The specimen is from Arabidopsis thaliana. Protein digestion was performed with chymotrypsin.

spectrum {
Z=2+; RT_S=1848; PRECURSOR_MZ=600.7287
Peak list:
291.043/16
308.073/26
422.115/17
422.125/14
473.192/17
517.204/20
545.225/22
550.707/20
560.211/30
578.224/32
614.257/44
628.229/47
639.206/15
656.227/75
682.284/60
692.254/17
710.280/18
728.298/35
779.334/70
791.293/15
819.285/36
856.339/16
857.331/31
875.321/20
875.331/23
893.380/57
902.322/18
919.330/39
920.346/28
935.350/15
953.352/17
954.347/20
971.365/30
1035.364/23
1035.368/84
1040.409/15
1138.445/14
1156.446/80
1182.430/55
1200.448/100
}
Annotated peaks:
545.225	y4
682.284	y5 +H
779.334	y6 +P
893.380	y7 +N
1040.409	y8 +M[Oxidation]
308.073	b2 +C[Carbamidomethyl]M[Oxidation]
422.115	b3 +N
656.227	b5 +PH
819.285	b6 +Y
920.346	b7 +T
1035.364	b8 +D
639.206	b5-17
856.339	b7-64
902.322	b7-18
971.365	b8-64
628.229	a5
791.293	a6
1200.448	parent
517.204	int(HYTD)
614.257	int(PHYTD)
Assignment: C[Carbamidomethyl]M[Oxidation]NPHYTDF [0.99]
Monoisotopic mass: 1199.4376 Da | Share of listed intensity explained: 55% | Backbone bonds with an ion: 8 of 8 | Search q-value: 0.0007 | Observed mass: 1199.443 Da | Termini: one end was not made by the enzyme | Residues whose order the peaks leave open: none